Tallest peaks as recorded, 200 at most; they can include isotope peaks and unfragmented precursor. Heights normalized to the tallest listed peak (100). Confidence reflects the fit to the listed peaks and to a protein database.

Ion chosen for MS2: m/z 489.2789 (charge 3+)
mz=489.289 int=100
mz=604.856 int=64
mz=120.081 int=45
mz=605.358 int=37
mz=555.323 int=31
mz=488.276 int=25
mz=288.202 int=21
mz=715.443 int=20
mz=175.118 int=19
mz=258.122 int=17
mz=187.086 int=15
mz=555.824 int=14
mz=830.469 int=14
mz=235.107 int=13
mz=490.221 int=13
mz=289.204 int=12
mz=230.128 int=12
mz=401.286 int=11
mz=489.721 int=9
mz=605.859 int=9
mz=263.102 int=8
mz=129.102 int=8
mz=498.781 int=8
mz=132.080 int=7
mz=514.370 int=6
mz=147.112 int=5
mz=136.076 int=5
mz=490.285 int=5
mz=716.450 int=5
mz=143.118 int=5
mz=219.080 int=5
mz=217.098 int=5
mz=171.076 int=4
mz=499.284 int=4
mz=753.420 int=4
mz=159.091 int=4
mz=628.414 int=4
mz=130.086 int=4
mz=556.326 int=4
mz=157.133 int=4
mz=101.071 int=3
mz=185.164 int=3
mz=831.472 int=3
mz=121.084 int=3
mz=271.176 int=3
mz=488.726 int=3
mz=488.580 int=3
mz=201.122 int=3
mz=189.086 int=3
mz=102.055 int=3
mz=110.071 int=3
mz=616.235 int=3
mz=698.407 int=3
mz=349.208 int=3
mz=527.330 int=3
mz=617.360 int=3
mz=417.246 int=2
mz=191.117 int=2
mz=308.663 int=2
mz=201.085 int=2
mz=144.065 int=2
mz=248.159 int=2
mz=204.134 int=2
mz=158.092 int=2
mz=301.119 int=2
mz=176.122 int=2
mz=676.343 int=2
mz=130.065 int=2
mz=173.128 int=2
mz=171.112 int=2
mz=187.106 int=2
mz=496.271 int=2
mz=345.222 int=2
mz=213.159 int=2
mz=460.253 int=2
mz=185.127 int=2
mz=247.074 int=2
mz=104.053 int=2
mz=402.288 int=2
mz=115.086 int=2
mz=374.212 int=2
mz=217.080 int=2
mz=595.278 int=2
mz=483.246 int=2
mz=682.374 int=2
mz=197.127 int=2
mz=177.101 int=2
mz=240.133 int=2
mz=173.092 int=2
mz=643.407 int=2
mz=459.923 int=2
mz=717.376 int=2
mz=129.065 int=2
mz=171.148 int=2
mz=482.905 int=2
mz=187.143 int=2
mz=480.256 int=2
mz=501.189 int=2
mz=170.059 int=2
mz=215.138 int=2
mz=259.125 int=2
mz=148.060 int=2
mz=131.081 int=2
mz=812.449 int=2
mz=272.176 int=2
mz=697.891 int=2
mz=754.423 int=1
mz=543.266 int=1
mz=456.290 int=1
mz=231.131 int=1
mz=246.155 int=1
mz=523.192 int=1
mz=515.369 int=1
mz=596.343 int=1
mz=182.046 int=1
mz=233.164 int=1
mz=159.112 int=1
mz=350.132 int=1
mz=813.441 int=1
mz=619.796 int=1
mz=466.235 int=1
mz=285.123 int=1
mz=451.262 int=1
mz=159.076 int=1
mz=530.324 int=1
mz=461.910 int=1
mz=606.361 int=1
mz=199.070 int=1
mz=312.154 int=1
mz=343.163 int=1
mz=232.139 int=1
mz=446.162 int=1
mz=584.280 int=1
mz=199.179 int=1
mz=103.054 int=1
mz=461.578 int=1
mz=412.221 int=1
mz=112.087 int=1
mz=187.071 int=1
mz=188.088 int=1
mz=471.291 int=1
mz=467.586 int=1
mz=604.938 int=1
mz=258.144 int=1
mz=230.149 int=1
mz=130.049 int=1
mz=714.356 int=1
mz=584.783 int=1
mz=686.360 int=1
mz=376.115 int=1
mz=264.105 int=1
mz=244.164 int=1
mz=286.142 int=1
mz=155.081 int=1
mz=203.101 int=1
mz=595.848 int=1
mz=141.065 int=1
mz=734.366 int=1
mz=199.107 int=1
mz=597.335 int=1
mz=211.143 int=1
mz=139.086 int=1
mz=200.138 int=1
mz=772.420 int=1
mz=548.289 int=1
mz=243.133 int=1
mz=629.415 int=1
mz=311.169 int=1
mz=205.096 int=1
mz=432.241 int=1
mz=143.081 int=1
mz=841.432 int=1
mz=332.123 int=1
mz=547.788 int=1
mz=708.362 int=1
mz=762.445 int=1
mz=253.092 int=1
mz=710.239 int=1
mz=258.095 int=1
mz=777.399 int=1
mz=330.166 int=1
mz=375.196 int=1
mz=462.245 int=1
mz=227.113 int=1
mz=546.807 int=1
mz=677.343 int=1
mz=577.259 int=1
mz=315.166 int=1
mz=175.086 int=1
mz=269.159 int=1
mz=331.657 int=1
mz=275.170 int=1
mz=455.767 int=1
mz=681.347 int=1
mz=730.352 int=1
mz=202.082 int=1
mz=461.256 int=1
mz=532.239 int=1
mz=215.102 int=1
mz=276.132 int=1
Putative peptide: AWVLSRPEPAALR
Confidence: 0.99
PTMs: none; Molecular formula: C67H108N20O17; Error: -3.6 ppm; Observed mass: 1464.815 Da; Order not fixed by the main ion series: S5-R6, P7-E8, P9-A11
Matched peaks: y1 (175.118), y2 (288.202), y5 (527.330), y7 (753.420), y9^2+ (498.781), y10^2+ (555.323), y11^2+ (604.856), y12^2+ (697.891), b2 (258.122), y1-NH3 (158.092), y2-NH3 (271.176), y10-NH3^2+ (546.807), y11-H2O^2+ (595.848), y11-NH3^2+ (596.343), a2 (230.128), internal PAA (240.133), internal VLSR (456.290), internal RPEP (480.256), imm E (102.055), imm R-NH3 (112.087), imm W (159.091), y1 iso1 (176.122), a2 iso1 (231.131), b2 iso1 (259.125), y9^2+ iso1 (499.284), y10^2+ iso1 (555.824), y10^2+ iso2 (556.326), y11^2+ iso1 (605.358), y11^2+ iso2 (605.859), y11^2+ iso3 (606.361), y7 iso1 (754.423)
Another precursor seems to contribute: FDSNILIR/2 at m/z 489.27, with b2 (263.102), b3 (350.132), y3 (401.286), y4 (514.370), b5 (577.259), y5 (628.414), y6 (715.443), y7 (830.469)

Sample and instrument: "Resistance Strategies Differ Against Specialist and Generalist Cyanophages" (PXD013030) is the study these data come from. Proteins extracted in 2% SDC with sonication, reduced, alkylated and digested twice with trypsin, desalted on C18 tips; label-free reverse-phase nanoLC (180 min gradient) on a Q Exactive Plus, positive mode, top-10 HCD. Sample details: organism: Synechococcus; treatment: cyanophage infection. The digest was prepared with trypsin. Tandem mass spectra were obtained by HCD.